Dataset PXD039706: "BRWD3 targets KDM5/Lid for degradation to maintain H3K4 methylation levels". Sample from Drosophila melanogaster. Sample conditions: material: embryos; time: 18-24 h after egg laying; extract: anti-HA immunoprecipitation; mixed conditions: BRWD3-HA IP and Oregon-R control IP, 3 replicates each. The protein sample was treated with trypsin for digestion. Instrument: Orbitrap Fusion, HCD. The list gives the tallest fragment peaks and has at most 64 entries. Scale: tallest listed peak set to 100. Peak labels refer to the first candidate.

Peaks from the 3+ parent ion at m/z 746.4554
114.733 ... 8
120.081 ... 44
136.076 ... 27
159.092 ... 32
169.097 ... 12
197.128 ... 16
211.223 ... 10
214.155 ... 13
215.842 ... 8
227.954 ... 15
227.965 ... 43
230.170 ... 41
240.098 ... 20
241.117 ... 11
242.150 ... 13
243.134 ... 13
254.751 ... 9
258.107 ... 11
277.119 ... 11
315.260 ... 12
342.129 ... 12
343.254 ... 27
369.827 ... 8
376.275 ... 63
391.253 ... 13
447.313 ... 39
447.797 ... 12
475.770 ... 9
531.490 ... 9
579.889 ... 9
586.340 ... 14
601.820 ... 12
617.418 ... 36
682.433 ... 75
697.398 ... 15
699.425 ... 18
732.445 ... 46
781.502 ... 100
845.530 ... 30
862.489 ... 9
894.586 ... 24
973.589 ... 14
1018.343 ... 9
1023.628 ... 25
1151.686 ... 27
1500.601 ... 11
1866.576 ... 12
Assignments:
214.155  int. QI-28
230.170  cleaved tag
240.098  int. EQ-18
242.150  int. QI
243.134  int. LE
258.107  int. EQ
315.260  a1
343.254  b1
376.275  y1
447.313  y2
617.418  y4
682.433  b4
732.445  y5
781.502  b5
845.530  y6
894.586  b6
973.589  y7
1023.628  b7
1151.686  b8
Sequence: [+229.1629]-IPLEVIEQIQIDGLAK[+229.1629]
P(correct): 99%
Other candidates: none in contention
Molecular formula: C97[13C]8H179N21[15N]2O29; Theoretical neutral mass: 2236.3448 Da; Precursor error: -0.2 ppm; Explained intensity: 60%; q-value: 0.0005; Neutral mass: 2236.344 Da; Order not shown by the fragments: P2-E4, G13-L14